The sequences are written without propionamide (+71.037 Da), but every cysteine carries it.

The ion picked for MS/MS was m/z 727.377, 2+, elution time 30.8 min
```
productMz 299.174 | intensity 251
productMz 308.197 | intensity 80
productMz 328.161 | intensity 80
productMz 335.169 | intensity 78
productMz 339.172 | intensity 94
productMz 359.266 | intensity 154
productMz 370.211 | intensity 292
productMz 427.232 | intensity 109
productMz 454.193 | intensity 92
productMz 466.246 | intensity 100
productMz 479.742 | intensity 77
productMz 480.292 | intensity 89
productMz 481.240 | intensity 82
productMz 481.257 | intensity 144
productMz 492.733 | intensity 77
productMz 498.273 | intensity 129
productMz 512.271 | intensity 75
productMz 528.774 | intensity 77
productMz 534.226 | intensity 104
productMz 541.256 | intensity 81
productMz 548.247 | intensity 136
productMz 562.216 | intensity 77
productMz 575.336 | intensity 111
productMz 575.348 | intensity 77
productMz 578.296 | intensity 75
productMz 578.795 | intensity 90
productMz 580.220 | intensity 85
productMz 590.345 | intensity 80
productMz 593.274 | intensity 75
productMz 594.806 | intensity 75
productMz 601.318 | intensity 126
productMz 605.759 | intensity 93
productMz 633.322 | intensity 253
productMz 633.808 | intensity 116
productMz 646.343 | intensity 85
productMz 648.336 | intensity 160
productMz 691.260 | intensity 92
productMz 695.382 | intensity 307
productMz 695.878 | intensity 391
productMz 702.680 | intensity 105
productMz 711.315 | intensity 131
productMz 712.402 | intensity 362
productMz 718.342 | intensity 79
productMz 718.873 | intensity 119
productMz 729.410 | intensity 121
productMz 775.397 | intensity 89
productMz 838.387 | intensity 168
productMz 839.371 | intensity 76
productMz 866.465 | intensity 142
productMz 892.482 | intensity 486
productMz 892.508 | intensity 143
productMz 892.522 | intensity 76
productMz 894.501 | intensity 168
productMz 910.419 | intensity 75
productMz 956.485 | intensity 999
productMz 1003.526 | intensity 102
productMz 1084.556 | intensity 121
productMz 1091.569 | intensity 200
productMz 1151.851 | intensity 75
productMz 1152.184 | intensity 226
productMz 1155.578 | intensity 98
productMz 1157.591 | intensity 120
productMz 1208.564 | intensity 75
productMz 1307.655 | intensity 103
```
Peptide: GLQAQPM(+15.99)HSELVK (prob. 0.75); alternatively GLQAQP(+15.99)MHSELVK (prob. 0.25)
From protein: Ankyrin-2 (ANK2, Q01484)
Organism: Homo sapiens
Fragment ions for the first candidate:
  359.27 y3+
  575.34 y5+
  712.40 y6+
  956.49 y8+
  1084.56 y9+
  1155.58 y10+
  578.30 y10++
  299.17 b3+
  370.21 b4+
  498.27 b5+
  548.25 b10++
  1208.56 b11+
  1307.66 b12+
  695.38 y6-NH3+
  633.32 y11-H2O++
  633.81 y11-NH3++
  481.24 b5-NH3+
  718.87 parent-NH3++
  328.16 int. QAQ
  711.32 int. PM(+15.99)HSEL
  578.80 y10++ isotope

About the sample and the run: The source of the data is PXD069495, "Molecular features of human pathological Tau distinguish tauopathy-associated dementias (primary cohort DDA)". Taxon: Homo sapiens. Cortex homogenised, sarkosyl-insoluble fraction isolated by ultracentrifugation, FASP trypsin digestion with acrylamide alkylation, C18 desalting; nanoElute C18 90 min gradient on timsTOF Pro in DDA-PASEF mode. The sample: material: cerebral cortex; clinical group: Alzheimer disease; extract: sarkosyl-insoluble fraction. The peptides come from proteins digested with trypsin. Mass spectrometer used: timsTOF Pro.